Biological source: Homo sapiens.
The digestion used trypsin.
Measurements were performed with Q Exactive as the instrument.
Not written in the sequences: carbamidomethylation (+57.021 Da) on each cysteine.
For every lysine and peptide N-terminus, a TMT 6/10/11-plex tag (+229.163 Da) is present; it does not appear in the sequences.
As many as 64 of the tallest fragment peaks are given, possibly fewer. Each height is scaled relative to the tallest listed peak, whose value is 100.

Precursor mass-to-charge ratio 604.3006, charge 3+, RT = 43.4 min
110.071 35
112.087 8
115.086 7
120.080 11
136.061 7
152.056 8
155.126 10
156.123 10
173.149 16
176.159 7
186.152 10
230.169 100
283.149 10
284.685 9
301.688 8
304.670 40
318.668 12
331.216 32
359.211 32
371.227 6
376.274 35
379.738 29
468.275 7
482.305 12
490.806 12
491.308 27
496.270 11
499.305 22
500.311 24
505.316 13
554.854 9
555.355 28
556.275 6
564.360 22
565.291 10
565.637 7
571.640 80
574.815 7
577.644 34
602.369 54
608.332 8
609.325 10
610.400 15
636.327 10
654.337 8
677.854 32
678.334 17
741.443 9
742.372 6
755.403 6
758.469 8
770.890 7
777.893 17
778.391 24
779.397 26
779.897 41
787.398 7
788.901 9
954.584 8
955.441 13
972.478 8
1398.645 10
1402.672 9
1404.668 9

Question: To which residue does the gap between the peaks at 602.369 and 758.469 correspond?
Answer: The gap is 156.100, which matches arginine (R), residue mass 156.101.

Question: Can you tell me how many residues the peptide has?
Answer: Number of residues: 11.

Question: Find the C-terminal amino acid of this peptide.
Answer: K, lysine.

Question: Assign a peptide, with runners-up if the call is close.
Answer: EHS(ph)AFGDRPEK
Match confidence: very strong

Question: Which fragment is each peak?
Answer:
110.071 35 immonium H
112.087 8 immonium R-NH3
115.086 7 ?
120.080 11 immonium F
136.061 7 ?
152.056 8 ?
155.126 10 ?
156.123 10 ?
173.149 16 ?
176.159 7 ?
186.152 10 ?
230.169 100 tag ion
283.149 10 b3-H3PO4++
284.685 9 ?
301.688 8 y3++
304.670 40 ?
318.668 12 b4-H3PO4++
331.216 32 a1
359.211 32 b1
371.227 6 y4-NH3++
376.274 35 y1
379.738 29 y4++
468.275 7 a2
482.305 12 ?
490.806 12 ?
491.308 27 ?
496.270 11 b2
499.305 22 ?
500.311 24 ?
505.316 13 y2
554.854 9 ?
555.355 28 ?
556.275 6 b8-H3PO4++
564.360 22 ?
565.291 10 b3-H3PO4
565.637 7 ?
571.640 80 p-H3PO4+++
574.815 7 y8++
577.644 34 ?
602.369 54 y3
608.332 8 ?
609.325 10 y9-H3PO4++
610.400 15 ?
636.327 10 b4-H3PO4
654.337 8 ?
677.854 32 y10-H3PO4++
678.334 17 ?
741.443 9 y4-NH3
742.372 6 ?
755.403 6 ?
758.469 8 y4
770.890 7 ?
777.893 17 ?
778.391 24 ?
779.397 26 ?
779.897 41 ?
787.398 7 ?
788.901 9 ?
954.584 8 ?
955.441 13 b7-H3PO4
972.478 8 ?
1398.645 10 ?
1402.672 9 ?
1404.668 9 ?

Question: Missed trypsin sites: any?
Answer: No, none.